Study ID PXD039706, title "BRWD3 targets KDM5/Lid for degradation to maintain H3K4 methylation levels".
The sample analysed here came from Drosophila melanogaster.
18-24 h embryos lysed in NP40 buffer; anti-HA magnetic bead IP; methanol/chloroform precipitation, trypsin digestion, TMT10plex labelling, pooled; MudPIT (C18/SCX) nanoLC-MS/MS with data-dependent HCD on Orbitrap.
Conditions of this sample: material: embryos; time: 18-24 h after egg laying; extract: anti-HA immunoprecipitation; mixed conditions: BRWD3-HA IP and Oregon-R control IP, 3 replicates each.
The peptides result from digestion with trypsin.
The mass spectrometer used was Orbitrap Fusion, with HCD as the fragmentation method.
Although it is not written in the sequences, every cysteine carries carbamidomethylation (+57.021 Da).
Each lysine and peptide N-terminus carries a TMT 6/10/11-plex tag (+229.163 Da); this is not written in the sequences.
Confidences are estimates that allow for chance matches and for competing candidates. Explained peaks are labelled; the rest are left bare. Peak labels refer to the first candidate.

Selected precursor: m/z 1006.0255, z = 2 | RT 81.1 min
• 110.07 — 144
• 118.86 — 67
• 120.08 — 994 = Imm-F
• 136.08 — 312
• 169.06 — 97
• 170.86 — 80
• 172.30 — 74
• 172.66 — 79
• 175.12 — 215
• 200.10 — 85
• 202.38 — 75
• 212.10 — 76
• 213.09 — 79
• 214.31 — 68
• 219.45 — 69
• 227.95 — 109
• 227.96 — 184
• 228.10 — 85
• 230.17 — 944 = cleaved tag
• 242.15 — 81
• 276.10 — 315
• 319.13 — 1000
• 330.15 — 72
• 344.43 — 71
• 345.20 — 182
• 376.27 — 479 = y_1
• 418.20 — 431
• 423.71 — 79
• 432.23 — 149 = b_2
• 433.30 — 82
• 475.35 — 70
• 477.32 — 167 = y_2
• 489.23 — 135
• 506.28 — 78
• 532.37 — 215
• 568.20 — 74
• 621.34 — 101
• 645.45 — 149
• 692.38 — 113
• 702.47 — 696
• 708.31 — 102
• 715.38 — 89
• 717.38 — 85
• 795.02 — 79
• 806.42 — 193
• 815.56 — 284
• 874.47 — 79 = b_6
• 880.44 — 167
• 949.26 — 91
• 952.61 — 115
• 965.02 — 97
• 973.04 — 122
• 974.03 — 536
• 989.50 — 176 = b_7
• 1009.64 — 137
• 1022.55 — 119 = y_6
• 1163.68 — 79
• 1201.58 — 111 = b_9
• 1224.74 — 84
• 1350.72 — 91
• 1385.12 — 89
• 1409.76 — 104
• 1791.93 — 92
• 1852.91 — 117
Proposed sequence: SDITIDDPDFWTK
Reliability: strong, 95%
Alternative assignments: nothing close
Elemental formula: C86[13C]8H141N17[15N]2O29
Calculated mass: 2010.0352 Da
Precursor error: +0.6 ppm
Share of listed intensity explained: 27%
Bonds covered: 6 of 12
Protein's organism: Drosophila melanogaster
Order taken from the database: S1-D2, I3-D6, P8-D9, F10-W11